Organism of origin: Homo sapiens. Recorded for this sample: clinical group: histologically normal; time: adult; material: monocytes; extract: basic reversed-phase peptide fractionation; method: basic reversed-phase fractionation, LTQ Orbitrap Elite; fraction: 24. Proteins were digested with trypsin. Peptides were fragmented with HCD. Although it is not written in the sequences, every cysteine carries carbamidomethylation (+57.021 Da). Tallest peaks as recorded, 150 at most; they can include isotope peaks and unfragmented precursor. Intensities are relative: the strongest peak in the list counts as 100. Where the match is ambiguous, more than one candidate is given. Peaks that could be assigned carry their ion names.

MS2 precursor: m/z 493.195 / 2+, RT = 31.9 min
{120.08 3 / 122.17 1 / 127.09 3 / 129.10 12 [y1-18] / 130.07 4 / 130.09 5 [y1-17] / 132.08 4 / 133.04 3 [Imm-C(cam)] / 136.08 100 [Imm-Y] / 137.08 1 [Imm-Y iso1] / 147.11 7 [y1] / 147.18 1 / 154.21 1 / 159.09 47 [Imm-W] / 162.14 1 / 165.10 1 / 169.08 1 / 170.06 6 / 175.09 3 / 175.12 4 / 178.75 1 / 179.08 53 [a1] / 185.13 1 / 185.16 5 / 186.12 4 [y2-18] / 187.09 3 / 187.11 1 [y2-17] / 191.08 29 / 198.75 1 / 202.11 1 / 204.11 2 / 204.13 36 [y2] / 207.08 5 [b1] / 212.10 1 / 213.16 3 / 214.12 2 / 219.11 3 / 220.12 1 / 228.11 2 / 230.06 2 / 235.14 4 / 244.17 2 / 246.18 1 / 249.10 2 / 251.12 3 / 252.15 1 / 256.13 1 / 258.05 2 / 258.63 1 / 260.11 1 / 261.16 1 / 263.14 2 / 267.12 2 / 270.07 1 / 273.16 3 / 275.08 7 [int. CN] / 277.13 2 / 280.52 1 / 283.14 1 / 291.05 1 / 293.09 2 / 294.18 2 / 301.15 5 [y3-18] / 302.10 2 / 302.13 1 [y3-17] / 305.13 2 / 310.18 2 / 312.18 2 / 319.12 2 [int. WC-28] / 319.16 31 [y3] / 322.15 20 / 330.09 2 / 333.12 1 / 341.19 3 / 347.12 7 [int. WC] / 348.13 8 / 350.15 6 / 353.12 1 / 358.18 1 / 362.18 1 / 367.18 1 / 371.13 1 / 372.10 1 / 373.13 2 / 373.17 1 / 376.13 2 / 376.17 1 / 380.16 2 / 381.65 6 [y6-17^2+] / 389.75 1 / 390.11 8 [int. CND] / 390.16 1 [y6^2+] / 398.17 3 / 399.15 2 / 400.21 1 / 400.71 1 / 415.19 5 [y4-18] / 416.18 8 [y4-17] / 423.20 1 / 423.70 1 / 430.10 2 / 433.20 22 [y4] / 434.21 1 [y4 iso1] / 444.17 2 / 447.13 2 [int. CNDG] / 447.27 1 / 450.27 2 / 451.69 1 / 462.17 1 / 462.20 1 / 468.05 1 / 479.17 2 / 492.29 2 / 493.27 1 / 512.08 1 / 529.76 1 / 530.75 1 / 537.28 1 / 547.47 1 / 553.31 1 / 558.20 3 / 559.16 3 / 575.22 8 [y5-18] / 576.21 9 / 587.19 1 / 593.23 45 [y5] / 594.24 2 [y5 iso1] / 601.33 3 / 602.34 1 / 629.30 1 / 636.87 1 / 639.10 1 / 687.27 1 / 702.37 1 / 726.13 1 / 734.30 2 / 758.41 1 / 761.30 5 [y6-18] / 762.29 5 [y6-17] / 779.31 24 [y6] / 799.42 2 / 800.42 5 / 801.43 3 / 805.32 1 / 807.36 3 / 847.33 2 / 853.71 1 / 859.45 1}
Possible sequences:
1. (+43.01)-YWCNDGK [99%]
Formula: C42H56N12O14S | Explained intensity: 64% | Source protein: Lysozyme C (LYZ, P61626) | Neutral mass: 984.375 Da